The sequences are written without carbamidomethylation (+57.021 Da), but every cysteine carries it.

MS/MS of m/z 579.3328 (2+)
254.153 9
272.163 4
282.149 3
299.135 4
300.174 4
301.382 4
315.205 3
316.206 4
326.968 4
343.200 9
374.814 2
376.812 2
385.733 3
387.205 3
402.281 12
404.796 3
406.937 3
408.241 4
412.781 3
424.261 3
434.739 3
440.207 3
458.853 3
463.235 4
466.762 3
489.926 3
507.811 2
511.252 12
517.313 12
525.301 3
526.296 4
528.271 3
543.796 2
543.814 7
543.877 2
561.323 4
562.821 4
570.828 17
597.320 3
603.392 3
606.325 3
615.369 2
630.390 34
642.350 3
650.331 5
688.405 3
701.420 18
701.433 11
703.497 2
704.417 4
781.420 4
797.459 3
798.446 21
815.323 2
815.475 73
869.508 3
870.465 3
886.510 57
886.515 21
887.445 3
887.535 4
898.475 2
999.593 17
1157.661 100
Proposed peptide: ASLANALDVKR, 99%
Mods: none | Chemical formula: C49H88N16O16 | Theoretical neutral mass: 1156.6564 Da | Error: -4.6 ppm | Backbone bonds with an ion: 8 of 10 | Residues whose order the peaks leave open: V9-R11
What each peak is:
254.153 9 (b3-H2O)
272.163 4 (b3)
282.149 3 (?)
299.135 4 (?)
300.174 4 (?)
301.382 4 (?)
315.205 3 (a4)
316.206 4 (?)
326.968 4 (?)
343.200 9 (b4)
374.814 2 (?)
376.812 2 (?)
385.733 3 (?)
387.205 3 (?)
402.281 12 (y3)
404.796 3 (?)
406.937 3 (?)
408.241 4 (y7++)
412.781 3 (?)
424.261 3 (?)
434.739 3 (?)
440.207 3 (b5-NH3)
458.853 3 (?)
463.235 4 (?)
466.762 3 (?)
489.926 3 (?)
507.811 2 (?)
511.252 12 (b6-NH3)
517.313 12 (y4)
525.301 3 (?)
526.296 4 (?)
528.271 3 (b6)
543.796 2 (?)
543.814 7 (y10++)
543.877 2 (?)
561.323 4 (?)
562.821 4 (?)
570.828 17 (parent-NH3++)
597.320 3 (?)
603.392 3 (?)
606.325 3 (?)
615.369 2 (?)
630.390 34 (y5)
642.350 3 (?)
650.331 5 (?)
688.405 3 (?)
701.420 18 (?)
701.433 11 (y6)
703.497 2 (?)
704.417 4 (?)
781.420 4 (?)
797.459 3 (y7-H2O)
798.446 21 (y7-NH3)
815.323 2 (?)
815.475 73 (y7)
869.508 3 (?)
870.465 3 (?)
886.510 57 (y8)
886.515 21 (?)
887.445 3 (?)
887.535 4 (?)
898.475 2 (?)
999.593 17 (y9)
1157.661 100 (parent)

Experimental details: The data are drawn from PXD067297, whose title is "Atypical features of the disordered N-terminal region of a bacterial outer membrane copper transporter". Taxonomy: Caulobacter vibrioides NA1000. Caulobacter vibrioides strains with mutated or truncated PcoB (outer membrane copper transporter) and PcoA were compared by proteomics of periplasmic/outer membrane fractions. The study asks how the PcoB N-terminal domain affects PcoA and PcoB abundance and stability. Conditions of this sample: strain: NA1000; medium: PYE. Proteins were subjected to digestion with trypsin. What were the spectra measured on? timsTOF Pro.